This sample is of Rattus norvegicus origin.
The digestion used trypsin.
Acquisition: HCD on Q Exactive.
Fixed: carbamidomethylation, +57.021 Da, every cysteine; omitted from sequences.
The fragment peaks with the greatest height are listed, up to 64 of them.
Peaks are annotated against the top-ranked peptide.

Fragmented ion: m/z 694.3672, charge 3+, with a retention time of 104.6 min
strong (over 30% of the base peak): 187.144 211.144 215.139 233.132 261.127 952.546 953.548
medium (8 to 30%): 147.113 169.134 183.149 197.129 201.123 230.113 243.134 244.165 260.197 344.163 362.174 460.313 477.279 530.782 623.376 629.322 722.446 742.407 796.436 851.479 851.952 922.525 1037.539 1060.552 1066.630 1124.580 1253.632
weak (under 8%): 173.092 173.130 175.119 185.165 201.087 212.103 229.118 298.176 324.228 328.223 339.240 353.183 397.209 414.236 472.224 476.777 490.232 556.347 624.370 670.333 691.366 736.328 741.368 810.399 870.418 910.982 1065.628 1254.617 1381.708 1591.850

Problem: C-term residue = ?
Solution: Lysine [K].

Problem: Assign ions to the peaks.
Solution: 147.11 is y1 | 260.20 is y2 | 187.14 is y3++ | 460.31 is y4 | 623.38 is y5 | 722.45 is y6 | 851.48 is y7 | 922.53 is y8 | 1037.54 is y9 | 1124.58 is y10 | 1253.63 is y11 | 1381.71 is y12 | 691.37 is y12++ | 1591.85 is y14 | 796.44 is y14++ | 910.98 is y16++ | 261.13 is b2 | 362.17 is b3 | 490.23 is b4 | 851.95 is y15-NH3++ | 197.13 is b2-CH4SO | 298.18 is b3-CH4SO | 344.16 is b3-H2O | 472.22 is b4-H2O | 233.13 is a2 | 173.09 is int(AE-CO) | 173.13 is int(SI-CO) | 183.15 is int(PL-CO) | 201.09 is int(AE) | 201.12 is int(SI) | 211.14 is int(PL) | 212.10 is int(TQ-H2O) | 215.14 is int(LT) | 229.12 is int(EV) | 230.11 is int(TQ) | 339.24 is int(PLK)

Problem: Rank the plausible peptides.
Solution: M(ox)LTQPLKESDAEVYSIIK
Match probability: 99%
Not ruled out: none found

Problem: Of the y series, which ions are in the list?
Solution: y1, y2, y3, y4, y5, y6, y7, y8, y9, y10, y11, y12, y14 and y16.

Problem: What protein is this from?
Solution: Serine hydroxymethyltransferase (Shmt1, Q6TXG7), residues 218 to 235; the same sequence is also encoded elsewhere (other genes: 1).